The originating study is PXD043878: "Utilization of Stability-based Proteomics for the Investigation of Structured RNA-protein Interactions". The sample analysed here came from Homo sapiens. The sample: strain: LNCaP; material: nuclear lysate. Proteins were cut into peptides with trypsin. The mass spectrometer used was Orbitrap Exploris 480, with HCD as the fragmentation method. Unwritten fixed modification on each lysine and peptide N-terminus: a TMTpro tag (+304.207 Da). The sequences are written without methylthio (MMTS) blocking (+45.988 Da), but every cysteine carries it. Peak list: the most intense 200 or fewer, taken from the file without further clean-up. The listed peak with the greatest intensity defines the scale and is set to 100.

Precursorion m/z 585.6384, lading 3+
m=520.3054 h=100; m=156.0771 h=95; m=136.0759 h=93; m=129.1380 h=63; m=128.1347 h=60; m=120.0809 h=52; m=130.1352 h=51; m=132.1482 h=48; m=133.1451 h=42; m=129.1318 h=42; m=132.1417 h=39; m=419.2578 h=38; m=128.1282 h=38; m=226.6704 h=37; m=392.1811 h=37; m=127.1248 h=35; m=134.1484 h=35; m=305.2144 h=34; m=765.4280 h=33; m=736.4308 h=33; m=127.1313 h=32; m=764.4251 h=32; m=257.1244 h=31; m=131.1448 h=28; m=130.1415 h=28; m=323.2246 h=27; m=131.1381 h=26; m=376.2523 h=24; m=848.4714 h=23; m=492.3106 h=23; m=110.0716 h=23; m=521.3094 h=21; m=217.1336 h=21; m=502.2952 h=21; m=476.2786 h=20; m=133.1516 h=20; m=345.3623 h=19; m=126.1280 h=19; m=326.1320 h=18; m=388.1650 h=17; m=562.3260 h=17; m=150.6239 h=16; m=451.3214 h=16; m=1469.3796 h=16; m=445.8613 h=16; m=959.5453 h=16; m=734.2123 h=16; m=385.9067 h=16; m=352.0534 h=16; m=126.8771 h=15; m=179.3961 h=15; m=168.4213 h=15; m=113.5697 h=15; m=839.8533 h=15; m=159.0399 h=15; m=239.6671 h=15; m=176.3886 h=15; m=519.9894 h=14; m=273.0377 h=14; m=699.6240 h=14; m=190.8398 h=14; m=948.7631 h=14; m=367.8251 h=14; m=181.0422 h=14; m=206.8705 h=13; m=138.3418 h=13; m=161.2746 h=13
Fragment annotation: {"156.0771": "y1", "257.1244": "y2", "388.1650": "y3", "419.2578": "b1", "520.3054": "b2", "764.4251": "b4", "502.2952": "b2-18", "492.3106": "a2", "736.4308": "a4", "392.1811": "internal-LYD", "110.0716": "imm. H", "120.0809": "imm. F", "136.0759": "imm. Y", "305.2144": "intact tag", "126.1280": "reporter", "127.1248": "reporter", "127.1313": "reporter", "128.1282": "reporter", "128.1347": "reporter", "129.1318": "reporter", "129.1380": "reporter", "130.1352": "reporter", "130.1415": "reporter", "131.1381": "reporter", "131.1448": "reporter", "132.1417": "reporter", "132.1482": "reporter", "133.1451": "reporter", "133.1516": "reporter", "134.1484": "reporter", "521.3094": "b2 13C"}
Peptide matches:
  NTPFLYDLVMTH (very strong, 99%)
Modifications: only the fixed ones | Calculated mass: 1753.9034 Da | Matched intensity: 67% | Bond coverage: 6 of 11